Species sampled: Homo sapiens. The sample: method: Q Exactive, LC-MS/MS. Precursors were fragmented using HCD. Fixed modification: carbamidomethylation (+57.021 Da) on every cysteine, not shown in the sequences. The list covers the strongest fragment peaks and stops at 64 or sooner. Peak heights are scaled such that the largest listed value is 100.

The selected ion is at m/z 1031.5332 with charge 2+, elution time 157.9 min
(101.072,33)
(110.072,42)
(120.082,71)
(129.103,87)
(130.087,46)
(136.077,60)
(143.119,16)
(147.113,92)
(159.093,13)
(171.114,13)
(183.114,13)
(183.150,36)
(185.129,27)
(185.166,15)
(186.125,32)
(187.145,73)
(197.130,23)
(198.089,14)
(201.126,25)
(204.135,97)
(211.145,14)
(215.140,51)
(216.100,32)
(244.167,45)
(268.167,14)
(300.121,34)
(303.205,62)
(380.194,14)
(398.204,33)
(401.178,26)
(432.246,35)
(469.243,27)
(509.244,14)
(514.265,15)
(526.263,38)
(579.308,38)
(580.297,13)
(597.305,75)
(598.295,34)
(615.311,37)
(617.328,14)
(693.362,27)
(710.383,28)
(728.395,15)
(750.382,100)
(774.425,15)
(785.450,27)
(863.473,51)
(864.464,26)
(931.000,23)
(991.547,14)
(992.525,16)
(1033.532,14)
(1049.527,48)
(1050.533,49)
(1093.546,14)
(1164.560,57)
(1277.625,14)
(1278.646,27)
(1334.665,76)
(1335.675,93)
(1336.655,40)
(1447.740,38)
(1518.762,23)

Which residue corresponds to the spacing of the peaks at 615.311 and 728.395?
They sit 113.084 apart, and that matches leucine or isoleucine (L/I) (residue mass 113.084).

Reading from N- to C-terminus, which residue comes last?
Lysine (K)

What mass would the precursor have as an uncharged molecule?
2061.052 Da, where the mass equals 2 times (m/z − 1.00728).

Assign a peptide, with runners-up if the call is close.
- TLGGSQALGLDGEIGNFEVGK [confident]

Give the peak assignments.
147.113: y1
204.135: y2
303.205: y3
432.246: y4
579.308: y5
693.362: y6
750.382: y7
863.473: y8
1049.527: y10
1164.560: y11
1277.625: y12
1334.665: y13
1447.740: y14
1518.762: y15
215.140: b2
615.311: b7
728.395: b8
129.103: y1-18
130.087: y1-17
186.125: y2-18
197.130: b2-18
398.204: b5-18
526.263: b6-18
597.305: b7-18
598.295: b7-17
710.383: b8-18
187.145: a2
244.167: a3
143.119: internal LG-28
171.114: internal LG
185.129: internal AL
198.089: internal SQ-18
216.100: internal SQ
101.072: imm Q
120.082: imm F
1050.533: y10 isotope
1335.675: y13 isotope

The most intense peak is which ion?
The ion at m/z 750.382 is y7, corresponding to the last 7 residues (GNFEVGK), charge 1+.

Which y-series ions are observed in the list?
y1, y2, y3, y4, y5, y6, y7, y8, y10, y11, y12, y13, y14 and y15.

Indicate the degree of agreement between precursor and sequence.
Theoretical m/z 1031.5262; mass error +6.8 ppm.

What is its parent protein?
Guanine deaminase (GDA, Q9Y2T3), residues 373 to 393.